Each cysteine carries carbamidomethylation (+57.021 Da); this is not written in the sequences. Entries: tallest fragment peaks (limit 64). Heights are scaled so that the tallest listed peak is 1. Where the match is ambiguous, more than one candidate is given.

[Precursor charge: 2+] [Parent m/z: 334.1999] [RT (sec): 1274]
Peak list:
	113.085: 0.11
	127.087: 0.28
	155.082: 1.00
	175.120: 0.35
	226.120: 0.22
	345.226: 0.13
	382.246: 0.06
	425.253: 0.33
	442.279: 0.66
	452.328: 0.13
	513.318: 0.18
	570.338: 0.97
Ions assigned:
  175.12 y1
  345.23 y3
  442.28 y4
  513.32 y5
  570.34 y6
  155.08 b2
  226.12 b3
  425.25 y4-NH3
  127.09 a2
Candidate peptides: {"PGAPGLR": "99%"}
Formula: C29H50N10O8
Mass error: +5.9 ppm
Bond coverage: 5 of 6
Precursor neutral mass: 666.385 Da

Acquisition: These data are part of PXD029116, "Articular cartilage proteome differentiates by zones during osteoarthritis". Species: Homo sapiens. Conditions of this sample: material: articular cartilage; extract: superficial zone. The peptides come from proteins digested with trypsin. Which instrument? Q Exactive.